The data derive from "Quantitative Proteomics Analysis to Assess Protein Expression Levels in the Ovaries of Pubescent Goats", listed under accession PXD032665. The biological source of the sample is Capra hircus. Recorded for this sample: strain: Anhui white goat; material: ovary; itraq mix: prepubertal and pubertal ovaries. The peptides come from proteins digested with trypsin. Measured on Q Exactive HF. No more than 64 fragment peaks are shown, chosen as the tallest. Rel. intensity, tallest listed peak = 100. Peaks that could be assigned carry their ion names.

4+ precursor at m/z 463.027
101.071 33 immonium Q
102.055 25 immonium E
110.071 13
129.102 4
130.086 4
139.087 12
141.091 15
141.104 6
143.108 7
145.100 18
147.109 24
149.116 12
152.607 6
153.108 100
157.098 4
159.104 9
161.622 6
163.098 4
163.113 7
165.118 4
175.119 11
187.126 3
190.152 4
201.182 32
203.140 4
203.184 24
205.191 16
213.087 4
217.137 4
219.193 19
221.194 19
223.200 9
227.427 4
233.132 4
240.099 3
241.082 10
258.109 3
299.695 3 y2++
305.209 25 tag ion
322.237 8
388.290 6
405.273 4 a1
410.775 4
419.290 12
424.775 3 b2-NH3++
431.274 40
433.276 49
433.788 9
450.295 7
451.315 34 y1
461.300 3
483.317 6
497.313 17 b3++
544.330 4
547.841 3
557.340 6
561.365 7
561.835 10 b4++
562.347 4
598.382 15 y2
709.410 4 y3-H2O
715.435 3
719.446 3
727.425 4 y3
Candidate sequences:
1. (+304.21)-QK(+304.21)QEEFK(+304.21), 0.99
Mods: an iTRAQ 8-plex tag on the N-terminus, an iTRAQ 8-plex tag on K2 and an iTRAQ 8-plex tag on K7
Chemical formula: C62[13C]21H137N20[15N]3O23
Monoisotopic mass: 1848.0873 Da
Matched intensity: 23%
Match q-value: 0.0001
Source protein: Eukaryotic translation initiation factor 5B (EIF5B, A0A452GAM7)
Protein positions: 1079-1085
Measured neutral mass: 1848.079 Da
Order taken from the database: Q1-Q3